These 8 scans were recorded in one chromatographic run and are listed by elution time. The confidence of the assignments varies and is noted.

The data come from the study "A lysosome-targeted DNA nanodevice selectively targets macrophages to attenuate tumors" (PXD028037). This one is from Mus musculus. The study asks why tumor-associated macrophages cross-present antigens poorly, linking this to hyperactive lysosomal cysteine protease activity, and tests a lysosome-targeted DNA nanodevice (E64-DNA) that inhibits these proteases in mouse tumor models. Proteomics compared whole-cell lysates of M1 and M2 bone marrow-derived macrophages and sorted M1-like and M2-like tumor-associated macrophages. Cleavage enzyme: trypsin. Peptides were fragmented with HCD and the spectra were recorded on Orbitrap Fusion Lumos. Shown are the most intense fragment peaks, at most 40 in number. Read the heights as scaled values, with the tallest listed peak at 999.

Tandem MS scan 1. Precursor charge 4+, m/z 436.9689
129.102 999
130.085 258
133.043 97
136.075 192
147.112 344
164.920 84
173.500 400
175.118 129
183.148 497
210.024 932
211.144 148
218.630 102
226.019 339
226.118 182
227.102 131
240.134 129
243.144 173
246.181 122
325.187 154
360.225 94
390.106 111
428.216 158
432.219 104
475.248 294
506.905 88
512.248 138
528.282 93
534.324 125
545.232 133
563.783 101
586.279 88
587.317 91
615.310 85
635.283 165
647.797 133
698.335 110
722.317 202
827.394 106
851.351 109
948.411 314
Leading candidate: PINKSEKPESC[Carbamidomethyl]DNVK
Confidence: almost certain, 99%
Mass error: +0.2 ppm | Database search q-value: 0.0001 | Source protein: Kinesin-like protein KIF3A (Kif3a, P28741) | Measured neutral mass: 1743.846 Da | Order not fixed by the main ion series: P1-I2, K4-K7
Annotated peaks:
129.10	y1-H2O
130.09	y1-NH3
133.04	imm(C(cam))
147.11	y1
183.15	a2
211.14	b2
218.63	b4-NH3++
246.18	y2
325.19	b3
360.23	y3
390.11	int. C[Carbamidomethyl]DN
475.25	y4
512.25	y13+++
635.28	y5
722.32	y6
851.35	y7
948.41	y8

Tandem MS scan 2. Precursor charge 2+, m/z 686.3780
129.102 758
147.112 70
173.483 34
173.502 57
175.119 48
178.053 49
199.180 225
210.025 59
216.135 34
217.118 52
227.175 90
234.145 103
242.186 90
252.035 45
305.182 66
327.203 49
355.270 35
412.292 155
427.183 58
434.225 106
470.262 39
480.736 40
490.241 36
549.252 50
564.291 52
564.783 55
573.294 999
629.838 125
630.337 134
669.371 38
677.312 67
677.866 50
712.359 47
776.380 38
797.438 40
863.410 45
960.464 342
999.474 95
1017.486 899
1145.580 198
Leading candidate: LLKGPSVQDEASK
Confidence: almost certain, 99%
Mass error: +0.7 ppm | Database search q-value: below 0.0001 | Source protein: Cis-aconitate decarboxylase (Acod1, P54987) | Measured neutral mass: 1370.741 Da | Order not fixed by the main ion series: none
Annotated peaks:
129.10	y1-H2O
147.11	y1
199.18	a2
216.14	y2-H2O
217.12	y2-NH3
227.18	b2
234.15	y2
242.19	int. LK
305.18	y3
355.27	b3
412.29	b4
434.23	y4
480.74	y9++
549.25	y5
564.29	y11-H2O++
564.78	y11-NH3++
573.29	y11++
629.84	y12++
630.34	y12++ isotope
677.31	y6
677.87	prec-NH3++
776.38	y7
863.41	y8
960.46	y9
999.47	y10-H2O
1017.49	y10
1145.58	y11

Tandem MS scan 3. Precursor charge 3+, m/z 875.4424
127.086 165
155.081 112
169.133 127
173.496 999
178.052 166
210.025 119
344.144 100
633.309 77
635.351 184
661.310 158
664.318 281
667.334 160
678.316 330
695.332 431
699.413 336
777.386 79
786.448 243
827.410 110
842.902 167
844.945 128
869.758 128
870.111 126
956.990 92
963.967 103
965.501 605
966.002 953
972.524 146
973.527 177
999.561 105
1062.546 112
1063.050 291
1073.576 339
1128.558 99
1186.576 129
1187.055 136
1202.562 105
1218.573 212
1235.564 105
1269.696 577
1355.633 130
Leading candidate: IGAQMGHPGSPNAHPVTWSPGGIISR
Confidence: highly likely, 90%
Mass error: -0.9 ppm | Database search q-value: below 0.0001 | Source protein: Tyrosine-protein kinase SYK (Syk, P48025) | Measured neutral mass: 2623.305 Da | Order not fixed by the main ion series: I1-M5, G6-H7, P8-S10, P11-A13, P15-V16, P20-R26
Annotated peaks:
127.09	int. PG-CO
155.08	int. PG
635.35	y12++
667.33	a7
678.32	b14++
695.33	b7
699.41	y7
786.45	y8
844.95	y16++
869.76	prec-NH3+++
956.99	y19-NH3++
965.50	y19++
966.00	y19++ isotope
972.52	y9
973.53	y9 isotope
1062.55	y21++
1073.58	y10
1218.57	b13
1269.70	y12
1355.63	b14

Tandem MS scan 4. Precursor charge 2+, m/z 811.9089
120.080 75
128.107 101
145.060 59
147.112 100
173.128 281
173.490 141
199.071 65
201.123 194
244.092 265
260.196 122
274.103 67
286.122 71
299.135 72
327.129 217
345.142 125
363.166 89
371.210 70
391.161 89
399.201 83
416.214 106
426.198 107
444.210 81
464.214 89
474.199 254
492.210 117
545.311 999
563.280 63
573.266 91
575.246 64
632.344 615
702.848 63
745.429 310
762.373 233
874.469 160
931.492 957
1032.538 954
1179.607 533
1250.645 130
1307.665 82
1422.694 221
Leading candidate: ESVQFAQSNLTKDR
Confidence: about even, 60%
Not ruled out: something else (about even, 40%)
Measured neutral mass: 1621.803 Da
Annotated peaks:
120.08	imm(F)
199.07	b2-H2O
416.21	a4
426.20	b4-H2O
444.21	b4
573.27	b5-H2O
1032.54	y9
1179.61	y10
1307.67	y11

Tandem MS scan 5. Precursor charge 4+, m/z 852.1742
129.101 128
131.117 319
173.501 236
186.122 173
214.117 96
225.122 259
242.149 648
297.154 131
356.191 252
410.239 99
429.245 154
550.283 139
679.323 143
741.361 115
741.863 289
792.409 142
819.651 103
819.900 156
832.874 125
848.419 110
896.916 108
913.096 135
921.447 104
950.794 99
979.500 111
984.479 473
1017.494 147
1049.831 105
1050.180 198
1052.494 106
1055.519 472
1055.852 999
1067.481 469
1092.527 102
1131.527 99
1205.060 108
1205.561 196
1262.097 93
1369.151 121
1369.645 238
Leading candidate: LQNVTISQLFKPEDKPEQEEMEIETSQSK
Confidence: almost certain, 99%
Mass error: +0.6 ppm | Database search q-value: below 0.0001 | Source protein: E3 ubiquitin-protein ligase RNF213 (Rnf213, E9Q555) | Measured neutral mass: 3404.668 Da | Order not fixed by the main ion series: L1-Q2, S7-L9, P12-D14, P16-E20, S26-K29
Annotated peaks:
129.10	y1-H2O
186.12	int. NV-CO
214.12	int. NV
225.12	y4++
242.15	b2
356.19	b3
550.28	y5
679.32	y6
792.41	y7
832.87	y14++
896.92	y15++
913.10	y23+++
921.45	y8
950.79	y24+++
984.48	y25+++
1017.49	y26+++
1052.49	y9
1055.52	y27+++
1055.85	y27+++ isotope
1067.48	y18++
1131.53	y19++
1205.06	y20++
1205.56	y20++ isotope
1369.15	y23++
1369.65	y23++ isotope

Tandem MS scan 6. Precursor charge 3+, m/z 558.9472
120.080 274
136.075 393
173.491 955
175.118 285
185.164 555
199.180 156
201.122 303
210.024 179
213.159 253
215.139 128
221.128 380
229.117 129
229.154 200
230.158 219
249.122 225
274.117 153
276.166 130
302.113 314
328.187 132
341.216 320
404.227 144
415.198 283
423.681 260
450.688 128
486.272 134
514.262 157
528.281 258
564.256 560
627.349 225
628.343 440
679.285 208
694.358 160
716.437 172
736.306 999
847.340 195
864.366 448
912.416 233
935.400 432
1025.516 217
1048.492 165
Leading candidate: LVDWLLAQGDC[Carbamidomethyl]QTR
Confidence: almost certain, 99%
Mass error: +0.1 ppm | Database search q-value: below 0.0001 | Source protein: Phosphatidylinositol 3,4,5-trisphosphate-dependent Rac exchanger 1 protein (Prex1, Q69ZK0) | Measured neutral mass: 1673.820 Da | Order not fixed by the main ion series: L1-V2
Annotated peaks:
175.12	y1
185.16	a2
213.16	b2
274.12	y4-NH3++
276.17	y2
302.11	int. DW
328.19	b3
404.23	y3
415.20	int. DWL
423.68	y7-H2O++
486.27	a4
514.26	b4
528.28	int. DWLL
564.26	y4
627.35	b5
679.29	y5
736.31	y6
847.34	y7-NH3
864.37	y7
935.40	y8
1048.49	y9

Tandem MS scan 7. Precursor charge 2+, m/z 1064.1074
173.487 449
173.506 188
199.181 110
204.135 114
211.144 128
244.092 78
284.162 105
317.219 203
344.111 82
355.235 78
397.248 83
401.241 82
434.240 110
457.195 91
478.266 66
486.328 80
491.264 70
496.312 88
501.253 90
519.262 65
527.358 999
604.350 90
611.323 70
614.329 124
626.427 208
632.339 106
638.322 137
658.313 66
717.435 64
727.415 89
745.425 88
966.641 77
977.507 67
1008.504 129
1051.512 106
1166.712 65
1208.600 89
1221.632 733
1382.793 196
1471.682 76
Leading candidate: LGAGYGLLSEAELQVVPIIGK
Confidence: highly likely, 90%
Mass error: +0.7 ppm | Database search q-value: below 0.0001 | Source protein: Cdc42-interacting protein 4 (Trip10, Q8CJ53) | Measured neutral mass: 2126.200 Da | Order not fixed by the main ion series: L1-G6, S9-E10, A11-E12, L13-V15, P17-I18, G20-K21
Annotated peaks:
204.14	y2
211.14	int. PI
317.22	y3
491.26	a6
501.25	b6-H2O
519.26	b6
527.36	y5
604.35	a7
614.33	b7-H2O
626.43	y6
632.34	b7
717.44	a8
727.42	b8-H2O
745.43	b8
966.64	y9
1166.71	y11
1382.79	y13

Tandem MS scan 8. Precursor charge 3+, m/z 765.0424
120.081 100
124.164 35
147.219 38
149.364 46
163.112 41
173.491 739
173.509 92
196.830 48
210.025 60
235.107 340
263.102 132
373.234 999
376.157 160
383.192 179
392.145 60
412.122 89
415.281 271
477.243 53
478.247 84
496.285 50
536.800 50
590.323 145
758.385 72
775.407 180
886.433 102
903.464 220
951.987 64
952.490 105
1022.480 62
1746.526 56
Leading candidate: DFEPGIDIFENIQNAINTSR
Confidence: highly likely, 90%
Mass error: +1.4 ppm | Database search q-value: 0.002 | Source protein: Toll-like receptor 13 (Tlr13, Q6R5N8) | Measured neutral mass: 2292.105 Da | Order not fixed by the main ion series: D1-F2, P4-I12, N14-A15, N17-R20
Annotated peaks:
120.08	imm(F)
235.11	a2
263.10	b2
383.19	int. PGID
392.15	b3
477.24	y4
590.32	y5
758.39	y7-NH3
775.41	y7
886.43	y8-NH3
903.46	y8